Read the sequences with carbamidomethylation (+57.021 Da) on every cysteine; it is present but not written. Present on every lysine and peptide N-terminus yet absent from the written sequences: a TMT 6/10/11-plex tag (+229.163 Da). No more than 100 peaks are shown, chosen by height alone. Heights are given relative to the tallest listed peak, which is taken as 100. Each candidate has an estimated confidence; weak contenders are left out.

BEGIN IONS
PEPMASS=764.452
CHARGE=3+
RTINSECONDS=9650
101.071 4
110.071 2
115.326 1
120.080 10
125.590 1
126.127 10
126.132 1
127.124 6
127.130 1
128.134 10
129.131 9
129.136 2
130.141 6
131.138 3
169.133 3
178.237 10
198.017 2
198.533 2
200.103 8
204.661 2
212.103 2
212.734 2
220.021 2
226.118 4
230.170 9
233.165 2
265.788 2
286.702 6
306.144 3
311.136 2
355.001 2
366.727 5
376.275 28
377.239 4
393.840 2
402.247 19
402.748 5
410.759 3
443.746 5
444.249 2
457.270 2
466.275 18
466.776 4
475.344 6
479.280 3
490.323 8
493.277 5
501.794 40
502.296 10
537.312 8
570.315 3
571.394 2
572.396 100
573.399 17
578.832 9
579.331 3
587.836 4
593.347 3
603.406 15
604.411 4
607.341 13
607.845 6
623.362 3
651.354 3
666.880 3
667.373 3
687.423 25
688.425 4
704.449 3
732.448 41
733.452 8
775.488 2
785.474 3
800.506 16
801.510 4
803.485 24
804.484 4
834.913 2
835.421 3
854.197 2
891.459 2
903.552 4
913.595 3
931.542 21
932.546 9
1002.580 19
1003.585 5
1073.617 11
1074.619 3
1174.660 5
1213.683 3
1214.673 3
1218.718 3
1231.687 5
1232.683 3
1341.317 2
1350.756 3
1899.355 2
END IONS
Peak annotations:
376.275 → y1 +K
475.344 → y2 +V
572.396 → y3 +P
286.702 → y3 2+
687.423 → y4 +D
800.506 → y5 +L
913.595 → y6 +L
1218.718 → y9 +TGF
377.239 → b1 +F
490.323 → b2 +L
603.406 → b3 +L
732.448 → b4 +E
803.485 → b5 +A
931.542 → b6 +Q
1002.580 → b7 +A
1073.617 → b8 +A
1174.660 → b9 +T
1231.687 → b10 +G
785.474 → b5-H2O
1213.683 → b10-H2O
704.449 → a4
775.488 → a5
903.552 → a6
200.103 → int(AQ)
306.144 → int(TGF)
101.071 → Imm-Q
120.080 → Imm-F
230.170 → tag ion
126.127 → reporter ion
126.132 → reporter ion
127.124 → reporter ion
127.130 → reporter ion
128.134 → reporter ion
129.131 → reporter ion
129.136 → reporter ion
130.141 → reporter ion
131.138 → reporter ion
573.399 → y3 M+1
604.411 → b3 M+1
688.425 → y4 M+1
733.452 → b4 M+1
801.510 → y5 M+1
804.484 → b5 M+1
932.546 → b6 M+1
1003.585 → b7 M+1
1074.619 → b8 M+1
1232.683 → b10 M+1
Sequence: FLLEAQAATGFLLDPVK (prob. 99%)
Molecular formula: C103[13C]8H177N21[15N]2O28 | Calculated mass: 2290.3343 Da | Cleavages seen: 16 of 16 | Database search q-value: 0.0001 | Protein: Plectin (PYGM, A0ABI7VTX6) | Residues: 4108-4124

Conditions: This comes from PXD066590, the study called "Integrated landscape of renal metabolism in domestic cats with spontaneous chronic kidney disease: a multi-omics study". Taxon: Felis catus. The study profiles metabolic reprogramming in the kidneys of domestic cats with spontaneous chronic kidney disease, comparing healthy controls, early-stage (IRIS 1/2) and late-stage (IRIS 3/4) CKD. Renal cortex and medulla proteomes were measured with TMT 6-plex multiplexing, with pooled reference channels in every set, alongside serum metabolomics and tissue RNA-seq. Sample conditions: material: kidney medulla. The digesting enzyme was trypsin. The experiment used Orbitrap Fusion Lumos as its mass spectrometer.